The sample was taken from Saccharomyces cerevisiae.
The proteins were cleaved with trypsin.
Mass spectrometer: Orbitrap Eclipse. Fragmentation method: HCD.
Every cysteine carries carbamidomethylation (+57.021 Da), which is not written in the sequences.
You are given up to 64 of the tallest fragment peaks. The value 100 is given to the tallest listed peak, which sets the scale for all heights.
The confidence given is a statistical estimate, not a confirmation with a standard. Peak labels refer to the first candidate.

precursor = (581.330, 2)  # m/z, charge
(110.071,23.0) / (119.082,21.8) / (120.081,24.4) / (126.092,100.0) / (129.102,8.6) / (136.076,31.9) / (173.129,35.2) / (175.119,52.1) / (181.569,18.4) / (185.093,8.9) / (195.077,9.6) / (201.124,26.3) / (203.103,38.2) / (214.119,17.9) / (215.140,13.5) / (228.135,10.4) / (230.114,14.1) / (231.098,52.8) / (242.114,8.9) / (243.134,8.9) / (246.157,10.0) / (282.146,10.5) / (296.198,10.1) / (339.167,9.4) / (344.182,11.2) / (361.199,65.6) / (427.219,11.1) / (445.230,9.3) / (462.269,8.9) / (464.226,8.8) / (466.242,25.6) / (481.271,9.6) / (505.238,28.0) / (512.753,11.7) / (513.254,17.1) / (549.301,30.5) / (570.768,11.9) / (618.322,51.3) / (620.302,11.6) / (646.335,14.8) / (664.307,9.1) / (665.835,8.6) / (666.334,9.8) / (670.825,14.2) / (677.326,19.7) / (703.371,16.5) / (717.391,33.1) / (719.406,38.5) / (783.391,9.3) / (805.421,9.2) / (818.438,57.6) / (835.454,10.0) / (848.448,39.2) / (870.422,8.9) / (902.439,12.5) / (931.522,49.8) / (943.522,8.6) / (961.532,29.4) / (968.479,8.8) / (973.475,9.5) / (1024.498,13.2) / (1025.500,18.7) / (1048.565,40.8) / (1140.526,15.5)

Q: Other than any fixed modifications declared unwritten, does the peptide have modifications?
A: Yes; acetylation on K5.

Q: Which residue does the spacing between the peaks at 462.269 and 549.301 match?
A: Between the peaks lies a gap of 87.032, matching serine (S), for which the residue mass is 87.032.

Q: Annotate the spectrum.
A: immonium K(ac)-NH3 (126.092) | a2 (173.129) | y1 (175.119) | b2 (201.124) | b3-H2O (296.198) | y4 (462.269) | y8++ (481.271) | y5 (549.301) | y6 (719.406) | y7 (848.448) | y8-H2O (943.522) | y8 (961.532) | y9 (1048.565)

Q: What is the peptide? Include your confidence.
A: ISLEK[Acetyl]SSSLR [99%]

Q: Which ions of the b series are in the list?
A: b2.

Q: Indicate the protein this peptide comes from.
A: SPS-sensor serine protease component SSY5 (SSY5, P47002), residues 224 to 233.